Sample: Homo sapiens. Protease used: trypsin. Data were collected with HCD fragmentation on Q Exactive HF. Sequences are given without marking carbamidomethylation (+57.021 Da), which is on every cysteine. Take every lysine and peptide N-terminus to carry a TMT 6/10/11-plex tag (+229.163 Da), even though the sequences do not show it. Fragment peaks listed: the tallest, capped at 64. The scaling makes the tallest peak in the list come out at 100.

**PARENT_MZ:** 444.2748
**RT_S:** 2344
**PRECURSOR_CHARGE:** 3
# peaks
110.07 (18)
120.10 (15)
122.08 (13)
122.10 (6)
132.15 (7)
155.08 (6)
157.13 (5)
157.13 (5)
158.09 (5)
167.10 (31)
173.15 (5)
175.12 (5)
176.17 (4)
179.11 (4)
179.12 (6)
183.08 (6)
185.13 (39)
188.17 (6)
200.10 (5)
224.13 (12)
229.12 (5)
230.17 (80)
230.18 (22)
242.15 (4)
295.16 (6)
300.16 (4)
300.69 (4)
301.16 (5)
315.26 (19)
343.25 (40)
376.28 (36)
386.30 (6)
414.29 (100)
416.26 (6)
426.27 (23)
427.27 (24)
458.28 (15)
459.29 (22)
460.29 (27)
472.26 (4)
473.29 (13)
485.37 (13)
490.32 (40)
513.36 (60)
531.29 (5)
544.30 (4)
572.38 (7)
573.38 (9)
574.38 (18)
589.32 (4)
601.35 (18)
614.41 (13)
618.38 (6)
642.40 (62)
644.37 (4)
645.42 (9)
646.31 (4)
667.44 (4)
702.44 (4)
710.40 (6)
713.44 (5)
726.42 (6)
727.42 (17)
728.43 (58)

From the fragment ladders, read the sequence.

Precursor (3+) at m/z 444.2748: neutral mass 1329.803 Da.

From a start of water plus a proton (19.018), the y ions read from the C-terminal end:
y1 376.28: +357.26 = K(+229.16)
y2 490.32: +114.04 = N
y3 618.38: +128.06 = Q
Remainder from the last y ion to MH+: 712.43 = a gap, left open

b-ion ladder, read starting at the N-terminus, from a single proton (1.007):
b1 343.25: +342.24 = L/I with the terminal +229.16
b2 414.29: +71.04 = A
b3 513.36: +99.07 = V
b4 642.40: +129.04 = E
b5 713.44: +71.04 = A
Step from the final b ion to the whole peptide (MH+ - H2O): 599.36 = a gap, left open

Peptide match IAVEAQNK; calc. mass 1329.802 Da. The masses do not tell L from I, so that choice is not read from the ladders.

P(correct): 0.99
Marked peaks: 200.10: internal AQ | 229.12: internal VE | 230.17: intact tag | 300.16: internal AVE | 315.26: a(1) | 343.25: b(1) | 376.28: y(1) | 386.30: a(2) | 414.29: b(2) | 473.29: y(2)-NH3 | 485.37: a(3) | 490.32: y(2) | 513.36: b(3) | 601.35: y(3)-NH3 | 614.41: a(4) | 618.38: y(3) | 642.40: b(4) | 713.44: b(5)